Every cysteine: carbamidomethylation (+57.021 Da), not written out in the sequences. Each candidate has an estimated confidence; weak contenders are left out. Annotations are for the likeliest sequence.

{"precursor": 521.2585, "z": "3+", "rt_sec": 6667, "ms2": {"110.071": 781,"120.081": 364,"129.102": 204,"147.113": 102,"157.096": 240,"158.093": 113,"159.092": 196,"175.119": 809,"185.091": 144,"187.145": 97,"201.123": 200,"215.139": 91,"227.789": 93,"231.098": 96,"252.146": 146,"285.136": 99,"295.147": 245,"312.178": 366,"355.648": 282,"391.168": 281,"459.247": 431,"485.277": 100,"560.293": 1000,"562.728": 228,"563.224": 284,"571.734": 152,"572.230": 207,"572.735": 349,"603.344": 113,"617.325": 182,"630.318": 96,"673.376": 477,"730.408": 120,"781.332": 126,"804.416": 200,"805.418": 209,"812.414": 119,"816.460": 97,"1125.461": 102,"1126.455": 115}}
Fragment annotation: y1-NH3 158.093; W immonium 159.092; y1 175.119; a2 231.098; y8-NH3++ 485.277; y5 617.325; y6 730.408
Top candidate: EEMWQKIEELAR, fairly high
Modifications: none
Formula: C68H108N18O22S
Calculated mass: 1560.7606 Da
Precursor error: -4.4 ppm
Explained intensity: 17%
Cleavages seen: 3 of 11
Protein: Serine/threonine-protein phosphatase 2A 56 kDa regulatory subunit (Ppp2r5d, Q7TNL5)
Protein positions: 496-507
Neutral mass: 1560.754 Da
Order not shown by the fragments: E1-K6, E8-A11
Probable second peptide in the scan: PSQMEHAMETMMLTFHR/4 at m/z 519.98, with b2 185.091; y2 312.178; y3 459.247; y4 560.293; y5 673.376; b7 781.332; y6 804.416

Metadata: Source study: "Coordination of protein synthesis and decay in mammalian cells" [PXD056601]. organism=Mus musculus. Enzyme used for proteolysis: trypsin. Recorded with HCD fragmentation (instrument: Orbitrap Exploris 480).